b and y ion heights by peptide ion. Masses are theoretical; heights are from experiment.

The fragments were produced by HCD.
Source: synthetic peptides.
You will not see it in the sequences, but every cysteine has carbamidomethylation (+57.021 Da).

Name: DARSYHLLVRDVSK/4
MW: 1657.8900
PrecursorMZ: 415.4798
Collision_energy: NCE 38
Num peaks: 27
147.11 58 y1
187.07 10 b2
234.14 33 y2
333.21 11 y3
343.17 33 b3
352.21 3 y6 2+
356.22 10 y9 3+
365.67 70 b6 2+
404.56 19 b10 3+
408.75 22 y7 2+
422.21 20 b7 2+
430.20 51 b4
442.90 39 b11 3+
448.24 6 y4
465.29 12 y8 2+
478.75 8 b8 2+
533.82 5 y9 2+
593.27 100 b5
604.34 11 y5
606.34 10 b10 2+
658.87 2 y11 2+
663.85 16 b11 2+
703.41 21 y6
730.33 46 b6
816.49 23 y7
843.41 2 b7
929.58 8 y8

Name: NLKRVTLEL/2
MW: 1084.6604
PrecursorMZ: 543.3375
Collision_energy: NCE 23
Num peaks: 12
132.10 10 y1
228.13 14 b2
261.14 7 y2
413.27 13 b7 2+
429.77 10 y7 2+
477.79 100 b8 2+
486.32 8 y8 2+
712.45 7 b6
730.45 11 y6
825.53 13 b7
858.54 31 y7
954.57 13 b8

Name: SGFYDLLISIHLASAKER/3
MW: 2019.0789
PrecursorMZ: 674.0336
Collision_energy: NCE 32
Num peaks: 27
145.06 11 b2
175.12 25 y1
292.13 47 b3
304.16 3 y2
432.26 3 y3
455.19 4 b4
456.26 36 y8 2+
503.29 5 y4
512.80 13 y9 2+
556.31 59 y10 2+
570.22 8 b5
590.33 18 y5
612.86 67 y11 2+
661.36 49 y6
669.40 73 y12 2+
725.94 59 y13 2+
759.40 2 b14 2+
774.45 40 y7
783.45 100 y14 2+
864.99 89 y15 2+
911.51 60 y8
938.52 10 y16 2+
967.03 5 y17 2+
1024.59 14 y9
1111.62 44 y10
1224.71 21 y11
1337.79 4 y12

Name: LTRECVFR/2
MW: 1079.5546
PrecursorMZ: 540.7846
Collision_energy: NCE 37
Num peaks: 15
175.12 100 y1
215.14 14 b2
322.19 14 y2
330.66 7 b5 2+
371.24 12 b3
380.19 2 b6 2+
421.26 11 y3
433.72 14 y6 2+
484.24 18 y7 2+
500.28 9 b4
581.29 38 y4
660.31 37 b5
710.33 62 y5
759.38 42 b6
906.45 29 b7

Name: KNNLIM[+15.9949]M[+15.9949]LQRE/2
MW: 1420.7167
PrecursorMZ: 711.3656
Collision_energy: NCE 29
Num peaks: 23
148.06 13 y1
243.15 62 b2
304.16 67 y2
357.19 34 b3
432.22 59 y3
439.22 6 b7 2+
470.27 55 b4
495.76 3 b8 2+
533.28 4 y8 2+
545.30 42 y4
583.36 72 b5
590.30 5 y9 2+
637.84 57 b10 2+
692.34 55 y5
730.39 10 b6
839.38 100 y6
877.43 5 b7
952.46 92 y7
990.51 10 b8
1065.54 26 y8
1118.57 10 b9
1179.59 43 y9
1293.63 46 y10

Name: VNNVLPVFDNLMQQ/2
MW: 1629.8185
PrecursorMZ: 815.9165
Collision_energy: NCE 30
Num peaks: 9
147.08 60 y1
214.12 43 b2
275.14 32 y2
328.16 100 b3
406.18 13 y3
427.23 62 b4
540.31 31 b5
1091.52 51 y9
1204.60 8 y10

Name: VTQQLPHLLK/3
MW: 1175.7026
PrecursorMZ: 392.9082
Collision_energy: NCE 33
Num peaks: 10
147.11 43 y1
201.12 17 b2
255.67 3 y4 2+
260.20 24 y2
304.20 13 y5 2+
373.28 26 y3
510.34 24 y4
607.39 100 y5
720.48 18 y6
848.54 15 y7

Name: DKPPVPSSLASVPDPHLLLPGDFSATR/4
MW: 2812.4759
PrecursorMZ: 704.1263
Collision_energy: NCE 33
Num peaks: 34
175.12 8 y1
244.13 9 b2
341.18 3 b3
347.20 4 y3
404.71 5 b8 2+
425.71 26 y8 2+
434.24 8 y4
438.23 4 b4
496.77 5 b10 2+
537.30 30 b5
540.29 6 b11 2+
581.30 22 y5
663.86 8 y12 2+
669.36 6 y19 3+
696.33 6 y6
712.39 81 y13 2+
721.39 4 b7
753.35 10 y7
808.42 26 b8
812.92 4 b16 2+
818.43 61 y15 2+
850.41 100 y8
867.96 11 y16 2+
869.46 7 b17 2+
911.48 18 y17 2+
921.50 13 b9
926.00 5 b18 2+
947.00 20 y18 2+
963.49 34 y9
992.54 9 b10
1076.57 32 y10
1079.57 13 b11
1178.64 6 b12
1189.66 21 y11

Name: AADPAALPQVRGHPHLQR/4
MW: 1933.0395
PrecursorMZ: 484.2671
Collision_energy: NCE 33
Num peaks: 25
143.08 19 b2
175.12 5 y1
258.11 10 b3
277.16 5 y4 2+
303.18 2 y2
325.69 20 y5 2+
355.16 6 b4
416.26 8 y3
442.25 34 y11 3+
479.94 8 y12 3+
500.78 2 y8 2+
503.62 6 y13 3+
527.30 9 y14 3+
550.32 2 y9 2+
553.32 4 y4
559.65 6 y15 3+
610.32 1 b7
614.34 4 y10 2+
650.37 7 y5
662.87 100 y11 2+
719.41 17 y12 2+
754.93 35 y13 2+
790.45 33 y14 2+
838.98 1 y15 2+
844.45 2 y7